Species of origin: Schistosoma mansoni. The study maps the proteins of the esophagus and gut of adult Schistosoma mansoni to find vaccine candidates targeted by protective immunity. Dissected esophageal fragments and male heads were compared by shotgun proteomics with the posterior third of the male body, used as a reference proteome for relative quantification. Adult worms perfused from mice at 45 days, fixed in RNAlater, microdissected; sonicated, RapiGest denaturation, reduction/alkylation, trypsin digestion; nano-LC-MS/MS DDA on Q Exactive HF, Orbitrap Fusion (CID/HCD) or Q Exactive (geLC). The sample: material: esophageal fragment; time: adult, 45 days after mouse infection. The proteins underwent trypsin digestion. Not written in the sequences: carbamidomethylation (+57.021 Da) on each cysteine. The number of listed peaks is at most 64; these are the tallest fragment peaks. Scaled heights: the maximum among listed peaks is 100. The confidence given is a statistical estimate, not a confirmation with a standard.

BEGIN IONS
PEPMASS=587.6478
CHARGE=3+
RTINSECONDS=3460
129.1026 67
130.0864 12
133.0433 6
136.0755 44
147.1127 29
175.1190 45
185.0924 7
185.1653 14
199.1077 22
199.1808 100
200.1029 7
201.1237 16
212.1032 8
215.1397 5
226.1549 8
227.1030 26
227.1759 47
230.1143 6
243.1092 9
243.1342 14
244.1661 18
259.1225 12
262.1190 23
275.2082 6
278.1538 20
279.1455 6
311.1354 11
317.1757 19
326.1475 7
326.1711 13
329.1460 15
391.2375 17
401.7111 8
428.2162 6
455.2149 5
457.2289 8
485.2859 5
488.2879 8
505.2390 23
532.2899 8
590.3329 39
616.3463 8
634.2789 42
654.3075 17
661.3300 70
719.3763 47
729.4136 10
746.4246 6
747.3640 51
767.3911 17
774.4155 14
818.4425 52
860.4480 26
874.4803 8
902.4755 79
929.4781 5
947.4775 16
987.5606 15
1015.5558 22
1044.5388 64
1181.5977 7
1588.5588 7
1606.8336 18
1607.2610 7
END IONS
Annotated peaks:
147.1127 → y1
278.1538 → y2
391.2375 → y3
590.3329 → y5
719.3763 → y6
818.4425 → y7
1044.5388 → y9
227.1759 → b2
488.2879 → b4
616.3463 → b5
129.1026 → y1-H2O
130.0864 → y1-NH3
929.4781 → y8-H2O
199.1808 → a2
311.1354 → internal-EAQ-H2O
326.1711 → internal-PEV
329.1460 → internal-EAQ
428.2162 → internal-VEAQ
455.2149 → internal-PEVE
654.3075 → internal-PEVEAQ
Peptide: IIFNQTPEVEAQIMK (secure)
PTMs: none; Chemical formula: C79H129N19O24S; Explained intensity: 42%; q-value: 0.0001; Order not shown by the fragments: F3-N4, P7-E8, A11-Q12